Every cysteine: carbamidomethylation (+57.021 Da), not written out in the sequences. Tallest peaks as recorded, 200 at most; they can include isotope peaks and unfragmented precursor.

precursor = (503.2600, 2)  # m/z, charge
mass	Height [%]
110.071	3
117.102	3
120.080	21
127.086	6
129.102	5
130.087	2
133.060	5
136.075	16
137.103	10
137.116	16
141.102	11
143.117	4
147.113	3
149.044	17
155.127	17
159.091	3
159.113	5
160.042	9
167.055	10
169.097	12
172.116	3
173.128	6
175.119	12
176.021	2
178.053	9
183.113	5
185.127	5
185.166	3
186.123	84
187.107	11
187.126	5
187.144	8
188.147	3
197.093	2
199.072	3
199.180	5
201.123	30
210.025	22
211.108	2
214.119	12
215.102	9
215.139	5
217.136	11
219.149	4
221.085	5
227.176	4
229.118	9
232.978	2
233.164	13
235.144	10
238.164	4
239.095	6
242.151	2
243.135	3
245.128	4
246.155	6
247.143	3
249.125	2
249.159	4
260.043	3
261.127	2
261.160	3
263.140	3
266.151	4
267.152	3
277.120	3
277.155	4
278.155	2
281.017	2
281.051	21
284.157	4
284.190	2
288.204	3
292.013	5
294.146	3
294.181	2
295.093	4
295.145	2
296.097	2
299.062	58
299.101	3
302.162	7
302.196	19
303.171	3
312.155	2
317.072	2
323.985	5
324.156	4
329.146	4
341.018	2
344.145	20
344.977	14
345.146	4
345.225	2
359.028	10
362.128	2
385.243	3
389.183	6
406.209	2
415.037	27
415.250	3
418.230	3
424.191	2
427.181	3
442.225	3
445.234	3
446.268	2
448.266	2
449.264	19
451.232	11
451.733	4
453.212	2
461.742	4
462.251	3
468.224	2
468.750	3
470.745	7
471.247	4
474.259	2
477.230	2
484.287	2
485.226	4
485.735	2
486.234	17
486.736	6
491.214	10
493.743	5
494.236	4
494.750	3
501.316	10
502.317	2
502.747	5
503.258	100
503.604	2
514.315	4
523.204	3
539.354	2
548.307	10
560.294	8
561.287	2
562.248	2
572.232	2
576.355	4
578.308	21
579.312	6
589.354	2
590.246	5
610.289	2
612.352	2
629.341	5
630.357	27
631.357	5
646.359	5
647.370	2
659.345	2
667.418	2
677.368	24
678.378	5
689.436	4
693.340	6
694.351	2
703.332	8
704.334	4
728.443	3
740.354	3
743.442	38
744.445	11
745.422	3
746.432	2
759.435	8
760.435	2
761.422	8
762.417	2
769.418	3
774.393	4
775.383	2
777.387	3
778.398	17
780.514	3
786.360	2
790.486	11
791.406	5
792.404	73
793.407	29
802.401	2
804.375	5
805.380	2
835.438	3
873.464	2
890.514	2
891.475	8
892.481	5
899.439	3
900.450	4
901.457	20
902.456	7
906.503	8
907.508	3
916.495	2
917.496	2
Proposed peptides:
#1 NVDVEFFK[Label:13C(6)15N(2)]: 99%
Chemical formula: C41[13C]6H68N8[15N]2O14 | Monoisotopic mass: 1004.5058 Da | Intensity explained: 34% | From protein: Microtubule-associated protein 1B (MAP1B, P46821) | Position in protein: 2371-2378 | Taxon: Homo sapiens | Stretches of unproven order: none
Fragment matches: y1 at 155.127, y2 at 302.196, y3 at 449.264, y4 at 578.308, y5 at 677.368, y6 at 792.404, y7 at 891.475, b2 at 214.119, b3 at 329.146, y1-H2O at 137.116, y4-H2O at 560.294, y6-H2O at 774.393, y6-NH3 at 775.383, y7-H2O at 873.464, b2-NH3 at 197.093, a2 at 186.123, precursor++ at 503.258, int. DVE at 344.145, int. DVEF at 491.214, immonium F at 120.080, a2 isotope at 187.126, int. DVE isotope at 345.146, y4 isotope at 579.312, y5 isotope at 678.378, y6 isotope at 793.407, y7 isotope at 892.481

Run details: Biological source: Homo sapiens. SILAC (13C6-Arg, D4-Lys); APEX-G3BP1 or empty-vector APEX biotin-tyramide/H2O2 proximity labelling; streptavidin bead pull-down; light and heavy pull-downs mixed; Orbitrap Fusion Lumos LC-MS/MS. Experimental condition: strain: PC-3; material: cells; extract: streptavidin pull-down of APEX-biotinylated proteins; silac mix: light empty-vector APEX control and heavy APEX-G3BP1. Protein digestion was performed with trypsin. MS instrument: Orbitrap Fusion Lumos | fragmentation: HCD.